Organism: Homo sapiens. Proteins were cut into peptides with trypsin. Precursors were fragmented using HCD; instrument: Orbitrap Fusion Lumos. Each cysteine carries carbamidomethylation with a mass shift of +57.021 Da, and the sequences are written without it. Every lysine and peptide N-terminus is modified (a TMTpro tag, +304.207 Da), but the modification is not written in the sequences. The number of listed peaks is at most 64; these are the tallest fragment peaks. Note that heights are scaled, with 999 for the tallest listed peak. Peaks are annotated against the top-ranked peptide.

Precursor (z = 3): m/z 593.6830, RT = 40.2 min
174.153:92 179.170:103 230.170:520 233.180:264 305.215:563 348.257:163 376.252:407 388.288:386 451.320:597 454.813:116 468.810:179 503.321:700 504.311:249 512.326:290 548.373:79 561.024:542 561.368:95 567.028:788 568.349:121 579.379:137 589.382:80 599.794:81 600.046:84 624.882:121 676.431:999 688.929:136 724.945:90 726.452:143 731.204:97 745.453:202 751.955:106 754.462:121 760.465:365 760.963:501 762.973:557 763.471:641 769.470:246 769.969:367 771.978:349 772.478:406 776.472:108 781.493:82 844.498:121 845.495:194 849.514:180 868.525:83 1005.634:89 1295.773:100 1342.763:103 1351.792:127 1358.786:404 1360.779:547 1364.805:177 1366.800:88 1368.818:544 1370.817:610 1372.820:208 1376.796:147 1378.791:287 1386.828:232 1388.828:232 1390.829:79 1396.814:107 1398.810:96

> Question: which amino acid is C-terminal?
Lysine, written K.

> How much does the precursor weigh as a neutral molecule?
First m/z − 1.00728, then × 3: 1778.027 Da.

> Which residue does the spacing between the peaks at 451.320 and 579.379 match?
Spacing 128.059 -> glutamine (Q), residue mass 128.059.

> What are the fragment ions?
y(1) 451.320
y(2) 579.379
y(3) 676.431
b(1) 376.252
b(2) 504.311
b(3)^2 468.810
y(2)-H2O 561.368
y(4)-H3PO4 745.453
y(5)-H3PO4^2 589.382
b(4)-H3PO4 1005.634
b(4)-H3PO4^2 503.321
a(1) 348.257
prec-H3PO4^3 561.024
tag ion 305.215

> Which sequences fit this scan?
AQKS[Phospho]PQK
Match confidence: 99%